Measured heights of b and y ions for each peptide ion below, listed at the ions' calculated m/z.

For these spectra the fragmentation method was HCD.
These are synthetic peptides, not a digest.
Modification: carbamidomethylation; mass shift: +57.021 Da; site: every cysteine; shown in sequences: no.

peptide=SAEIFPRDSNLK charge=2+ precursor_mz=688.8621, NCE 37
147.113 33 y1
159.076 81 b2
260.197 11 y2
288.119 100 b3
374.240 2 y3
401.203 10 b4
415.230 5 y7^2
461.272 10 y4
488.764 7 y8^2
545.306 6 y9^2
548.271 2 b5
576.299 3 y5
609.828 5 y10^2
645.346 3 y11^2
732.400 4 y6
801.425 2 b7
829.453 54 y7
916.452 9 b8
976.521 47 y8
1003.484 4 b9
1089.605 24 y9
1117.527 24 b10
1218.648 11 y10
1230.611 3 b11

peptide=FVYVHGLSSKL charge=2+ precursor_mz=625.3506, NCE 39
132.102 9 y1
247.144 100 b2
260.197 22 y2
347.229 11 y3
371.216 18 y7^2
410.207 40 b3
420.751 2 y8^2
434.261 13 y4
509.276 4 b4
547.345 7 y5
551.816 2 y10^2
604.366 37 y6
646.335 7 b5
703.356 12 b6
741.425 54 y7
816.440 5 b7
840.494 14 y8
903.472 2 b8
1003.557 21 y9
1102.625 3 y10

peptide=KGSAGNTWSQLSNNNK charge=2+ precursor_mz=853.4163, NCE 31
147.113 27 y1
186.124 18 b2
261.156 48 y2
273.156 12 b3
344.193 21 b4
375.199 39 y3
401.214 15 b5
489.242 39 y4
515.257 21 b6
565.783 3 b11^2
576.274 100 y5
616.305 30 b7
689.358 42 y6
723.342 9 b14^2
780.363 6 b15^2
802.384 55 b8
817.416 15 y7
889.416 27 b9
904.448 73 y8
1017.475 42 b10
1090.528 48 y9
1130.559 58 b11
1191.575 18 y10
1217.591 27 b12
1305.618 15 y11
1331.634 15 b13
1362.640 15 y12
1445.677 15 b14
1577.730 15 y15

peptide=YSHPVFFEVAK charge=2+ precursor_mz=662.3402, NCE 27
147.113 6 y1
218.150 8 y2
251.103 1 b2
317.218 4 y3
388.162 40 b3
446.261 2 y4
468.763 7 y8^2
504.235 3 b8^2
537.293 61 y9^2
553.769 1 b9^2
580.809 9 y10^2
584.283 2 b5
593.329 2 y5
731.351 2 b6
740.398 6 y6
839.466 5 y7
936.519 100 y8
1007.462 9 b8
1073.578 3 y9
1106.531 6 b9
1177.568 5 b10

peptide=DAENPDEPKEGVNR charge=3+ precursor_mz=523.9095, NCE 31
175.119 2 y1
187.071 27 b2
289.162 2 y2
316.114 8 b3
351.698 2 y6^2
400.225 13 y7^2
430.157 2 b4
445.252 10 y4
464.746 3 y8^2
522.259 9 y9^2
570.786 100 y10^2
574.294 10 y5
627.807 37 y11^2
692.329 23 y12^2
698.305 2 b13^2
702.389 3 y6
727.847 1 y13^2
799.442 34 y7
928.485 6 y8
1043.512 5 y9
1140.564 4 y10

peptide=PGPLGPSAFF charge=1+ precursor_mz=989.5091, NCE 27
155.081 11 b2
252.134 10 b3
313.155 19 y2
365.218 27 b4
384.192 2 y3
422.240 59 b5
519.293 11 b6
568.277 67 y5
606.325 21 b7
625.298 69 y6
677.362 65 b8
738.382 6 y7
824.430 75 b9
835.435 100 y8
892.456 31 y9